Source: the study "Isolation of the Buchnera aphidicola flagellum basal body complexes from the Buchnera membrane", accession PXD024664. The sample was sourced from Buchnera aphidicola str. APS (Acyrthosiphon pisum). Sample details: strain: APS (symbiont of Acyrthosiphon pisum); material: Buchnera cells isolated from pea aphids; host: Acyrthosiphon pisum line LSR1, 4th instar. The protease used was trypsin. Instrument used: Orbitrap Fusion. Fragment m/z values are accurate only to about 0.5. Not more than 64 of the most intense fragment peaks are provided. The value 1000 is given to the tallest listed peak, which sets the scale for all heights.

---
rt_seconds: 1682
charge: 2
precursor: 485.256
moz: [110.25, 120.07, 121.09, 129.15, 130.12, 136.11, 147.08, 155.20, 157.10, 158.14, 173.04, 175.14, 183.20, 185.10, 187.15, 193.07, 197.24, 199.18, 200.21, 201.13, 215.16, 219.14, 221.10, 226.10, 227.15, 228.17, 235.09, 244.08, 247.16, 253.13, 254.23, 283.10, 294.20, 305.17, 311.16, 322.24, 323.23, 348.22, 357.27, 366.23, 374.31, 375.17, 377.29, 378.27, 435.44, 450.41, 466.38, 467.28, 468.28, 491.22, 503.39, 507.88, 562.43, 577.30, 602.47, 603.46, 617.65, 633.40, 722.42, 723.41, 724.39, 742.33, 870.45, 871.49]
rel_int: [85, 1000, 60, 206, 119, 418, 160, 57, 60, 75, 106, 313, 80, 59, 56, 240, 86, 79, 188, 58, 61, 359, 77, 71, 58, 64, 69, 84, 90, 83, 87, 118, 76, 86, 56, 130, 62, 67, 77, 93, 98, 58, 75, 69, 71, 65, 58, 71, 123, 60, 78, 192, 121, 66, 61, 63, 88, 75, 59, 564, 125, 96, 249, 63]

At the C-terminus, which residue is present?
That is lysine (K).

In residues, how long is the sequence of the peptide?
8 amino acid residues.

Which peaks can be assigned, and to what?
147.08 -> y1, 374.31 -> y3, 503.39 -> y4, 723.41 -> y6, 870.45 -> y7, 247.16 -> b2, 467.28 -> b4, 129.15 -> y1-H2O, 357.27 -> y3-NH3, 219.14 -> a2, 120.07 -> imm(F), 136.11 -> imm(Y), 724.39 -> y6 M+1, 871.49 -> y7 M+1

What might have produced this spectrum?
VFGYENLK
Certainty: 95%

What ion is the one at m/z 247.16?
m/z 247.16: b2, the first 2 residues (VF), charge 1+.